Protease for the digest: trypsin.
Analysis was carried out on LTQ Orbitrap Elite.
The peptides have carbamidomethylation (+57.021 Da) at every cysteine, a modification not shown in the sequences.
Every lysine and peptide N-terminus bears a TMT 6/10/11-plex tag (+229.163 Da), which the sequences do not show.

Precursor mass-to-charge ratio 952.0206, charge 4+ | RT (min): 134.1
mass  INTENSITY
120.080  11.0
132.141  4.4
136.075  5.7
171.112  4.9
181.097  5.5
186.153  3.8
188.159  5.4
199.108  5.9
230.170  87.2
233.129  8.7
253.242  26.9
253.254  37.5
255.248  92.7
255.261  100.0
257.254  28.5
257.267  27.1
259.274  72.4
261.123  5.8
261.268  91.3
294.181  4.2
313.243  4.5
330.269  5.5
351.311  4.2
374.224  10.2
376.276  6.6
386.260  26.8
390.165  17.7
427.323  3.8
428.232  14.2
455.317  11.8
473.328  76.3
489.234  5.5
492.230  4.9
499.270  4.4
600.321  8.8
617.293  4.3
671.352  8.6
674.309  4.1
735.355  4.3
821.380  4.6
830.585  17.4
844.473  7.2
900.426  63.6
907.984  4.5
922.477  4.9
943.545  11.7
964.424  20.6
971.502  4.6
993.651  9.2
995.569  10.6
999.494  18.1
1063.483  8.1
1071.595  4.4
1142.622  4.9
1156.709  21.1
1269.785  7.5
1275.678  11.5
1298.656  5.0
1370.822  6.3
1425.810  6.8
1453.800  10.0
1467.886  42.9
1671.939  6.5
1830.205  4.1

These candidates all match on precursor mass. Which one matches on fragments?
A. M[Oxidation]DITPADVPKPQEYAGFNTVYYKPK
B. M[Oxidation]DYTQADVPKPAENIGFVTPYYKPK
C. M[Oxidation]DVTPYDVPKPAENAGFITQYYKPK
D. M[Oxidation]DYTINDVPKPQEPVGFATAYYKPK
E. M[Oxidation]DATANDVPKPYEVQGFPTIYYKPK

E, namely M[Oxidation]DATANDVPKPYEVQGFPTIYYKPK.

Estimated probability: 99%
Labelled peaks:
120.080,immonium F
136.075,immonium Y
230.170,cleaved tag
376.276,y1
390.165,int. PYE
428.232,b2-CH4SO
455.317,y2-H2O
473.328,y2
489.234,int. PYEV
492.230,b2
499.270,b3-CH4SO
600.321,b4-CH4SO
617.293,int. PYEVQ
671.352,b5-CH4SO
674.309,int. PYEVQG
735.355,b5
830.585,y3
844.473,int. PKPYE
900.426,b7-CH4SO
943.545,int. PKPYEV
964.424,b7
993.651,y4
995.569,int. PTIYYK
999.494,b8-CH4SO
1063.483,b8
1156.709,y5
1269.785,y6
1370.822,y7
1453.800,b10-CH4SO
1467.886,y8